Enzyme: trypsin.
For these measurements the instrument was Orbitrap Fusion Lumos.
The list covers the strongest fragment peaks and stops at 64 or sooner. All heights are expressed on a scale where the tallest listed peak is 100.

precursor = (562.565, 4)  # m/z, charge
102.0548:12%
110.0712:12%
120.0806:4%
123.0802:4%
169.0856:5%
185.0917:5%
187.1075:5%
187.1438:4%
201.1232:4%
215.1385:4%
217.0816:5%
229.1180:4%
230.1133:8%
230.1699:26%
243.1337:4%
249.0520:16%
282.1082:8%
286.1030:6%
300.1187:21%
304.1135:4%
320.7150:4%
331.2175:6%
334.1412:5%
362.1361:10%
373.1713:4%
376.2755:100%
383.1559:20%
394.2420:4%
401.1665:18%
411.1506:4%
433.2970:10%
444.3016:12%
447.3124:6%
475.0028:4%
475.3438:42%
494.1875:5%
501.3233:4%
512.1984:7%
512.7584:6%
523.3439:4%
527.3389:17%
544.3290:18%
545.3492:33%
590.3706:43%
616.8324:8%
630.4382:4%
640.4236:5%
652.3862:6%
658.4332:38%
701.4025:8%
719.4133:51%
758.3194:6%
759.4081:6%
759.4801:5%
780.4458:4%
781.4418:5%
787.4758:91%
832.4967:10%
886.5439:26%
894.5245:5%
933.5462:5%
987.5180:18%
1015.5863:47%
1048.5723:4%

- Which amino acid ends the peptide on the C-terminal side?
  Lysine, written K.

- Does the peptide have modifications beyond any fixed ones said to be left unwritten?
  Yes - a TMT 6/10/11-plex tag on the N-terminus, deamidation on N14 and a TMT 6/10/11-plex tag on K16.

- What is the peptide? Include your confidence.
  1. [TMT6plex]-TITLEVEPSDTIEN[Deamidated]VK[TMT6plex]: 0.99

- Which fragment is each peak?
  102.0548,imm. E
185.0917,PS internal
187.1438,IT-28 internal
201.1232,EV-28 internal
215.1385,IT internal
217.0816,DT internal
229.1180,EV internal
230.1699,intact tag
243.1337,LE internal
282.1082,PSD-18 internal
286.1030,SDT-18 internal
300.1187,PSD internal
304.1135,SDT internal
331.2175,b1
376.2755,y1
401.1665,PSDT internal
444.3016,b2
475.3438,y2
527.3389,b3-18
545.3492,b3
590.3706,y3
616.8324,y9(2+)
630.4382,a4
640.4236,b4-18
658.4332,b4
701.4025,y4-18
719.4133,y4
759.4801,a5
787.4758,b5
832.4967,y5
886.5439,b6
933.5462,y6
1015.5863,b7
1048.5723,y7

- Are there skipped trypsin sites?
  None present.

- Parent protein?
  Ubiquitin-ribosomal protein eS31 fusion protein (Rps27a, P62983), residues 12 to 27; number of other genes with the same peptide: 6.